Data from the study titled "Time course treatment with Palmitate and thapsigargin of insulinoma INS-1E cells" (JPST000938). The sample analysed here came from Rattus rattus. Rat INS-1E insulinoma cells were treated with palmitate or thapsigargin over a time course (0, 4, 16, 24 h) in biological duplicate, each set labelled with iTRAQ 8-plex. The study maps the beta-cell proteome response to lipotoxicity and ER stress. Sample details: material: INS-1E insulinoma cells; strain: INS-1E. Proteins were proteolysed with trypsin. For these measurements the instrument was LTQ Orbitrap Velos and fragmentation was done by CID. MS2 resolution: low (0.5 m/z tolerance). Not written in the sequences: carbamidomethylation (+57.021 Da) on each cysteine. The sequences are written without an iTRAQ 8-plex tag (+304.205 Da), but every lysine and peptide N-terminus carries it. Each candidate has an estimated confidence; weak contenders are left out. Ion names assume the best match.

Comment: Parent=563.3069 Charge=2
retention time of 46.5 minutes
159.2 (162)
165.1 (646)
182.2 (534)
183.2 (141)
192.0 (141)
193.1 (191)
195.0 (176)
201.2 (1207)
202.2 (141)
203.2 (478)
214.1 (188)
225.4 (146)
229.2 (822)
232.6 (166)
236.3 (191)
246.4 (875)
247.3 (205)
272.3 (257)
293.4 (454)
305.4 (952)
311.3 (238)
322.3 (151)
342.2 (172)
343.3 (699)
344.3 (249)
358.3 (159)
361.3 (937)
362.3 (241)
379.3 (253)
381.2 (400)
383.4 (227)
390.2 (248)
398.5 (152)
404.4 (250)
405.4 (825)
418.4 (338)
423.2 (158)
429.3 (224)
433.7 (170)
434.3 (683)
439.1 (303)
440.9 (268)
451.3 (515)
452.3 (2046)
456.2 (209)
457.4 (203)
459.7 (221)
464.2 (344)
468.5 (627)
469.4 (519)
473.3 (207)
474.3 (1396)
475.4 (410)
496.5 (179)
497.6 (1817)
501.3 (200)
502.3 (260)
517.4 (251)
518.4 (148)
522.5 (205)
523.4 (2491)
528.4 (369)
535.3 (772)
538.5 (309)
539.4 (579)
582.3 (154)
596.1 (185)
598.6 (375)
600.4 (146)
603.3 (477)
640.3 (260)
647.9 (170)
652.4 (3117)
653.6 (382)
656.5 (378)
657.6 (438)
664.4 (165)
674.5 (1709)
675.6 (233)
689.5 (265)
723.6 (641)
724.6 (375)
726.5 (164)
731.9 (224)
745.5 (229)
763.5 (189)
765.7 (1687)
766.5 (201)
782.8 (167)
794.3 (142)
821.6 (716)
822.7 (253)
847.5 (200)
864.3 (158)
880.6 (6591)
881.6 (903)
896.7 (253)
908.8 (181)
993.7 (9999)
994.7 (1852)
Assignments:
m/z 246.4: y2+ +IN
m/z 361.3: y3+ +D
m/z 474.3: y4+ +L
m/z 603.3: y5+ +E
m/z 674.5: y6+ +A
m/z 452.3: b1+ +F
m/z 523.4: b2+ +A
m/z 652.4: b3+ +E
m/z 765.7: b4+ +L
m/z 880.6: b5+ +D
m/z 993.7: b6+ +I
m/z 229.2: y2-NH3+
m/z 343.3: y3-H2O+
m/z 656.5: y6-H2O+
m/z 362.3: y3+ isotope
m/z 475.4: y4+ isotope
m/z 653.6: b3+ isotope
m/z 675.6: y6+ isotope
m/z 766.5: b4+ isotope
m/z 881.6: b5+ isotope
m/z 994.7: b6+ isotope
Peptide call: FAELDIN (prob. 0.99)
Mass error: -2.5 ppm; Matched intensity: 59%; Neutral mass: 1124.599 Da